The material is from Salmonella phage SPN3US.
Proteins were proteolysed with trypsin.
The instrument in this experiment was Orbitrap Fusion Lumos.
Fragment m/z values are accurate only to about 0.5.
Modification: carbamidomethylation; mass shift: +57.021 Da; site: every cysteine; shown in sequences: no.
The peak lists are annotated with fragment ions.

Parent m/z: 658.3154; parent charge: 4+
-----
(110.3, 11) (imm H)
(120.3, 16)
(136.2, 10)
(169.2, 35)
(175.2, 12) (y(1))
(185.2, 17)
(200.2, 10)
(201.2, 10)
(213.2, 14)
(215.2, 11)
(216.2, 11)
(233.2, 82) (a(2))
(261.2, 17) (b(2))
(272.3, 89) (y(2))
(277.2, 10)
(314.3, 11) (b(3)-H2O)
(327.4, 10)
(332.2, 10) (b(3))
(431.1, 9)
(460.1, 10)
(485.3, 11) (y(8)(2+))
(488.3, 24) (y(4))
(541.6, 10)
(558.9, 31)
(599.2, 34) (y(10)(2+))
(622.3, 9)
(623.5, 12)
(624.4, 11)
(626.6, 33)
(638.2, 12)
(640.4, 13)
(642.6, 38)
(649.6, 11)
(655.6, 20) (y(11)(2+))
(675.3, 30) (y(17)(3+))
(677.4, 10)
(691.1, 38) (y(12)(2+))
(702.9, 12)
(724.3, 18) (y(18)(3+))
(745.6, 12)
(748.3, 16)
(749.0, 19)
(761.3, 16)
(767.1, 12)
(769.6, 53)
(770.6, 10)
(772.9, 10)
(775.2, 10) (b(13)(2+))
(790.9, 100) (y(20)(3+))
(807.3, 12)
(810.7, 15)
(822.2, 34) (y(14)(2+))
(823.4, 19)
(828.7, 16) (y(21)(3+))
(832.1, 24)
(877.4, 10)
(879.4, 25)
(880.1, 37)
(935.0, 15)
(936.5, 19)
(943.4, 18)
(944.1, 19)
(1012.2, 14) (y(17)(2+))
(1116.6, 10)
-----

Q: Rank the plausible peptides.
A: M(+15.99)IAEM(+15.99)HQDFDALNILRPDSEPR
Certainty: 99%

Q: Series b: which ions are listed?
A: b2, b3 and b13.

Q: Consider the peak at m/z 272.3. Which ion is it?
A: The peak at m/z 272.3 is y(2): the last 2 residues (PR), charge 1+.

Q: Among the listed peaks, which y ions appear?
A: y1, y2, y4, y8, y10, y11, y12, y14, y17, y18, y20 and y21.

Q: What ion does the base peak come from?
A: You are looking at y(20)(3+) at m/z 790.9, which corresponds to the last 20 residues (AEMHQDFDALNILRPDSEPR), charge 3+.